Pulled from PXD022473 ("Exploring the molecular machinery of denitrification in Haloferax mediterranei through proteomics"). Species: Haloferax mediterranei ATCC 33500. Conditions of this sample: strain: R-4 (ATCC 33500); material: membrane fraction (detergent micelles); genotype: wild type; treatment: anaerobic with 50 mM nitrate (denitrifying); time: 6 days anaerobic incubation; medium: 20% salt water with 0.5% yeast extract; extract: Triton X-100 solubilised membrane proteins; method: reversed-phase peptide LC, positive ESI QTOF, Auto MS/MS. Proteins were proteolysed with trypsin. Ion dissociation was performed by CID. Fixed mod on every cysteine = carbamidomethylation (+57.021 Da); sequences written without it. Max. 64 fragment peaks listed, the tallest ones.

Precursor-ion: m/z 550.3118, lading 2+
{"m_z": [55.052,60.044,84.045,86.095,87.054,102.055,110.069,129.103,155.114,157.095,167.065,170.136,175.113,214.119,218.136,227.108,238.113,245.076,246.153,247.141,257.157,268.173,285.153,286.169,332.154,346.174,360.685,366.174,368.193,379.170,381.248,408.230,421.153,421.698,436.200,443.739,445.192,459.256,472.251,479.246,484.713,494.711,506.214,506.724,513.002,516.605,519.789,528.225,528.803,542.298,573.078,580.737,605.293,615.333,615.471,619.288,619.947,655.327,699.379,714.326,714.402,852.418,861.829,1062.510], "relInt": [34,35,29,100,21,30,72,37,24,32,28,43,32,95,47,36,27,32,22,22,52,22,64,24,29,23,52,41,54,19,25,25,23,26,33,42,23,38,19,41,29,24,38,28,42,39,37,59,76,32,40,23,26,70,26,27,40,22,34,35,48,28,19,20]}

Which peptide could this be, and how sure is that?
[Carbamyl]-LGATVFVHGR (0.85) or none of these (0.15)

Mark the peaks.
imm(L/I) at 86.095 | imm(H) at 110.069 | a1 at 129.103 | b1 at 157.095 | b2 at 214.119 | a3 at 257.157 | b3 at 285.153 | b4-H2O at 368.193 | y7++ at 408.230 | y9++ at 472.251 | y5 at 615.333 | y6 at 714.402